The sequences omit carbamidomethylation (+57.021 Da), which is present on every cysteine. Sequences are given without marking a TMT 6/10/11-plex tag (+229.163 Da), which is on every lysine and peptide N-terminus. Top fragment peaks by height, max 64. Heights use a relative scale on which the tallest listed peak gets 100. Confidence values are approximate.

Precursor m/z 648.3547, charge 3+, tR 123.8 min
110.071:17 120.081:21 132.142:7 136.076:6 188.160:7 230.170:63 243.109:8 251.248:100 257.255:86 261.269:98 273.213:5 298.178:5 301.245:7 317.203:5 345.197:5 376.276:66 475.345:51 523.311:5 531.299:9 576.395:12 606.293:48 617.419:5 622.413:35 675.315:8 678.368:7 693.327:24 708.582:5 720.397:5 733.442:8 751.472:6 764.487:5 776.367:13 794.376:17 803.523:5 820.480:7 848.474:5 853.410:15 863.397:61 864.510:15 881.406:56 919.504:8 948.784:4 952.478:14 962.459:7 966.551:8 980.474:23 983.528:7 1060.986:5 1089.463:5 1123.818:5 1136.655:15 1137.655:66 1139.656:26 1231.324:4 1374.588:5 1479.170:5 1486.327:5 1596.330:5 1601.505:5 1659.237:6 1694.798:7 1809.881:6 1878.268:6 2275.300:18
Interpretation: SSSDSTSVVNQFVK
Conf.: 0.99
Mods: only the fixed ones
Chemical formula: C78[13C]8H141N19[15N]2O29
Error: +0.5 ppm
Matched intensity: 46%
Bonds covered: 10 of 13
Measured neutral mass: 1942.042 Da
Order not shown by the fragments: S2-D4, N10-Q11
Ion assignments: y(1) +K 376.276, y(2) +V 475.345, y(3) +F 622.413, y(5) +NQ 864.510, b(1) +S 317.203, b(4) +SSD 606.293, b(5) +S 693.327, b(6) +T 794.376, b(7) +S 881.406, b(8) +V 980.474, y(4)-NH3 733.442, y(7)-NH3(2+) 523.311, b(5)-H2O 675.315, b(6)-H2O 776.367, b(7)-H2O 863.397, b(8)-H2O 962.459, a(7) 853.410, a(8) 952.478, imm(F) 120.081, whole tag 230.170

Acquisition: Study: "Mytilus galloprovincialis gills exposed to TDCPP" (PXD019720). The sample is from Mytilus galloprovincialis. The sample: run type: fraction series; material: gills; mixed conditions: control, solvent control (acetone) and TDCPP 10 µg/L at 7 and 28 days; extract: high pH reversed-phase peptide fraction; fraction: fraction 5. Digestion of the proteins employed trypsin. The data come from LTQ Orbitrap Elite.